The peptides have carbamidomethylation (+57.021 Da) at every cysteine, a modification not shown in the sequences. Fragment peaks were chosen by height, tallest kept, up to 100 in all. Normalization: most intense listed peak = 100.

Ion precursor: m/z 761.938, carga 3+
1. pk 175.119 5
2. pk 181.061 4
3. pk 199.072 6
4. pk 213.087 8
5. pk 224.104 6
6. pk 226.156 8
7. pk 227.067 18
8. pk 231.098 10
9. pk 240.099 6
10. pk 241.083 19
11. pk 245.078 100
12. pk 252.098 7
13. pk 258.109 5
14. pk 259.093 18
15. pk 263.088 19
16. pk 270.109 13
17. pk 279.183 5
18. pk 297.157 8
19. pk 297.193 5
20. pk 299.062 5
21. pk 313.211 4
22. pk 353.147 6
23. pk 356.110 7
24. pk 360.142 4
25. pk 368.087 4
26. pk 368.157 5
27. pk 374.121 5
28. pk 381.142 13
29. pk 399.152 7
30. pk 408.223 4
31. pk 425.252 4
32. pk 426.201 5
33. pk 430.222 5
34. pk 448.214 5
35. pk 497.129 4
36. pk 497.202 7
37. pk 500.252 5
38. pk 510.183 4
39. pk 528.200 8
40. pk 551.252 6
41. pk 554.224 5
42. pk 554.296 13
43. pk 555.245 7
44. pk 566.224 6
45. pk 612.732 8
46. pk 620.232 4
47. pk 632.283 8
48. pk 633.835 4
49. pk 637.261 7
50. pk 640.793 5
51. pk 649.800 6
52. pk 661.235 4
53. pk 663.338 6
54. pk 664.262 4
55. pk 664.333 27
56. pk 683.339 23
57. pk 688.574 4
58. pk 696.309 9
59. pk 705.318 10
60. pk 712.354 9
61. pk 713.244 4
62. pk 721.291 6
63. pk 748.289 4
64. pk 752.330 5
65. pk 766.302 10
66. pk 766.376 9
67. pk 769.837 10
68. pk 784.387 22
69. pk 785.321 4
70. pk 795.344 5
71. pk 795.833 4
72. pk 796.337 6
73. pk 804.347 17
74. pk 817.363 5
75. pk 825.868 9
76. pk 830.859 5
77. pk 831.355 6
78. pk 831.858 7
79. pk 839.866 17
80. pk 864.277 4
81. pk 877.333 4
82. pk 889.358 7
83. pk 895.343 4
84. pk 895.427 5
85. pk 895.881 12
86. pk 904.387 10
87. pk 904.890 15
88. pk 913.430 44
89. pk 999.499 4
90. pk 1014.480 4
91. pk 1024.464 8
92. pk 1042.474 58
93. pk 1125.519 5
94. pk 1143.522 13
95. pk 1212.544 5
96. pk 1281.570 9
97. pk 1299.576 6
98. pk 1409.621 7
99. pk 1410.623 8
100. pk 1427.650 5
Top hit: KPAQEETEETS(ph)SQES(ph)AEED, 50%; else KPAQEETEETSS(ph)QES(ph)AEED, 35%; else KPAQEETEETS(ph)S(ph)QESAEED, 10%
Localization is not certain.
Neutral mass: 2282.792 Da
Interpreted peaks (best match): {"245.078": "y(2)-H2O", "1042.474": "b(9)", "913.430": "b(8)", "683.339": "b(6)", "784.387": "b(7)", "263.088": "y(2)", "554.296": "b(5)", "1143.522": "b(10)", "766.376": "b(7)-H2O", "1024.464": "b(9)-H2O", "226.156": "b(2)", "297.157": "internal PAQ", "555.245": "internal PAQEE", "1299.576": "b(12)-H3PO4", "297.193": "b(3)", "1125.519": "b(10)-H2O", "895.427": "b(8)-H2O", "1212.544": "b(11)-H3PO4", "374.121": "y(3)-H2O", "448.214": "b(8)-H2O^2", "279.183": "b(3)-H2O", "426.201": "internal PAQE", "661.235": "y(6)-H3PO4", "425.252": "b(4)", "408.223": "b(4)-NH3", "368.087": "internal ES(ph)A", "497.129": "internal ES(ph)AE", "360.142": "internal EET", "1014.480": "a(9)"}

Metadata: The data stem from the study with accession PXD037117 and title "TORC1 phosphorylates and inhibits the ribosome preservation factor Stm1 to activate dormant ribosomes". The study's record names Saccharomyces cerevisiae and Homo sapiens. Sample conditions: extract: phosphopeptides (Fe(III)-IMAC enrichment). Source instrument: Orbitrap Fusion Lumos.